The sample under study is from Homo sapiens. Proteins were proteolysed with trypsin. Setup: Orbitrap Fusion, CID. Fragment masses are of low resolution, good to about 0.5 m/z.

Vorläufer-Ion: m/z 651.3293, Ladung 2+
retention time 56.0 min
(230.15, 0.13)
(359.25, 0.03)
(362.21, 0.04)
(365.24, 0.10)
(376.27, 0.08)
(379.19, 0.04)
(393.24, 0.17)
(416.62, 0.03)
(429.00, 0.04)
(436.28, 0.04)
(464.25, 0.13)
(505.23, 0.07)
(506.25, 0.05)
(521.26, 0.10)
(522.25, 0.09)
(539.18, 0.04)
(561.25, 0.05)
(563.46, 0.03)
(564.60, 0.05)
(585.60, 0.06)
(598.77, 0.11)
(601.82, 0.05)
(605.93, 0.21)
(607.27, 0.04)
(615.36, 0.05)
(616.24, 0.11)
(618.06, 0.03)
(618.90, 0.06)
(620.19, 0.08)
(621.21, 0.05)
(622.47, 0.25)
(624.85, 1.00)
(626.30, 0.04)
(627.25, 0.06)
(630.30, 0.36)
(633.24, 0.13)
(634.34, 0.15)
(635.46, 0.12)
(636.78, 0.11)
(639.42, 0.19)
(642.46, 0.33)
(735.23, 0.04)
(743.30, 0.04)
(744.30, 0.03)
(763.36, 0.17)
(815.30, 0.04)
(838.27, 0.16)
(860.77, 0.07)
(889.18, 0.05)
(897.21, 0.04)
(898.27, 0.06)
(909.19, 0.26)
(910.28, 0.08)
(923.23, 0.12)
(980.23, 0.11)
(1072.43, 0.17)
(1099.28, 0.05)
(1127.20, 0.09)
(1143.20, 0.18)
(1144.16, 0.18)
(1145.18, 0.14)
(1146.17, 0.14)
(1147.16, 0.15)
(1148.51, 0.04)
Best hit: [TMT6plex]-YAGEIC[Carbamidomethyl]GFR
Chance of being right: 0.99
Lower-ranked matches: none close
Modifications: a TMT 6/10/11-plex tag on the N-terminus and carbamidomethylation on C6; Formula: C55[13C]4H89N14[15N]O16S; Intensity explained: 26%; Bond coverage: 6 of 8; Source protein: Calsyntenin-3 (CLSTN3, Q9BQT9); Residues: 61-69; Neutral mass: 1300.644 Da; Residues the ladder does not order: E4-I5, F8-R9
Ions assigned:
362.21	y3-17
365.24	a1
379.19	y3
393.24	b1
436.28	a2
464.25	b2
521.26	b3
539.18	y4
642.46	precursor-18^2+
763.36	b5
838.27	y7
909.19	y8
910.28	y8 13C
923.23	b6
980.23	b7